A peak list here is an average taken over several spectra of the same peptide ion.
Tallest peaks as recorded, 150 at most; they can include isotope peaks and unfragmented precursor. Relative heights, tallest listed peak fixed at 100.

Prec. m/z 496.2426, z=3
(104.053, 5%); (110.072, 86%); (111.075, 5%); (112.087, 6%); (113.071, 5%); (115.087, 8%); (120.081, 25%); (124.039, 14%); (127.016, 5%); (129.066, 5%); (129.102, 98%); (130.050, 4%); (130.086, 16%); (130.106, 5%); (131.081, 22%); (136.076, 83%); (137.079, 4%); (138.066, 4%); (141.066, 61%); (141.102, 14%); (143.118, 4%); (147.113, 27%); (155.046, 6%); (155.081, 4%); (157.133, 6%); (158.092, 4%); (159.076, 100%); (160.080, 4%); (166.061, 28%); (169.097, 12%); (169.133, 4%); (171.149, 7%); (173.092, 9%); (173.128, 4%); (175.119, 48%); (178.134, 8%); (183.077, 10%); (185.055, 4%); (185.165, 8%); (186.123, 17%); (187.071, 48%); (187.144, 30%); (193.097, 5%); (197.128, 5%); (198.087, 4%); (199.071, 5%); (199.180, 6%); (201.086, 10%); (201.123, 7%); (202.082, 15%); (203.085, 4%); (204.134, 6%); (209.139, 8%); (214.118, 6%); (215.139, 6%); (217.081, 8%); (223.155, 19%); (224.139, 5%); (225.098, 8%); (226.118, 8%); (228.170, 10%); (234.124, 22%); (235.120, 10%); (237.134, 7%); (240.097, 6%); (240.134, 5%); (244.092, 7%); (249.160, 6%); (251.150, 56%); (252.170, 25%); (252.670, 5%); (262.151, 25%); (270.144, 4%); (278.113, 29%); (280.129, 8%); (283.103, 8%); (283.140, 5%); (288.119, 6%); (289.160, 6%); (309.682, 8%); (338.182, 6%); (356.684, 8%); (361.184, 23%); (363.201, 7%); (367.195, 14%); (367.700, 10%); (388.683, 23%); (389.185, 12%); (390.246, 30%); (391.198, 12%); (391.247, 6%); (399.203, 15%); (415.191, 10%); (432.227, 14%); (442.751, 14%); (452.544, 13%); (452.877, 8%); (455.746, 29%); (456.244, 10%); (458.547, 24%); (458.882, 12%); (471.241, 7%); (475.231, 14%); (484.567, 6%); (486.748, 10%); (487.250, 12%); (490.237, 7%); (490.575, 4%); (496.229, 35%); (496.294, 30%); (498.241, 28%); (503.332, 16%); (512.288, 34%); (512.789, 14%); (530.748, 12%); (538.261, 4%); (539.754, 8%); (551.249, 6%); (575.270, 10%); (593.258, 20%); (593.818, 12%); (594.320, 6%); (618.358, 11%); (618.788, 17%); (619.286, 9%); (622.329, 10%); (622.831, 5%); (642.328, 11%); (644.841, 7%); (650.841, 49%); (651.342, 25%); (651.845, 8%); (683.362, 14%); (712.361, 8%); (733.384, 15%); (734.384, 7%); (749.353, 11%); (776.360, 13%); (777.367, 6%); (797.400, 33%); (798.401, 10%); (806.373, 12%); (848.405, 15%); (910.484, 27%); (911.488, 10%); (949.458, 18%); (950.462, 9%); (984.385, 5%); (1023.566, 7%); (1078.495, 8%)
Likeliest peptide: LHSAETDDDLKSR
Estimated probability: 99%
Modified residues: none | Elemental formula: C60H99N19O25 | Theoretical neutral mass: 1485.7059 Da | Cleavages seen: 12 of 12 | Source protein: Glutamate synthase [NADPH] large chain (gltB, P09831) | Residues: 407-419
Peak annotations:
175.119  y1
262.151  y2
390.246  y3
503.332  y4
252.170  y4²⁺
618.358  y5
309.682  y5²⁺
733.384  y6
367.195  y6²⁺
848.405  y7
949.458  y8
475.231  y8²⁺
1078.495  y9
539.754  y9²⁺
575.270  y10²⁺
618.788  y11²⁺
458.547  y12³⁺
251.150  b2
338.182  b3
538.261  b5
984.385  b9
158.092  y1-NH3
530.748  y9-H2O²⁺
223.155  a2
490.237  precursor-H2O³⁺
288.119  SAE internal
110.072  imm H
112.087  imm R-NH3
111.075  imm H iso1
252.670  y4²⁺ iso1
367.700  y6²⁺ iso1
391.247  y3 iso1
458.882  y12³⁺ iso1
490.575  precursor-H2O³⁺ iso1
619.286  y11²⁺ iso1
734.384  y6 iso1
950.462  y8 iso1

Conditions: The analysed material came from Escherichia coli. Precursor fragmentation: HCD.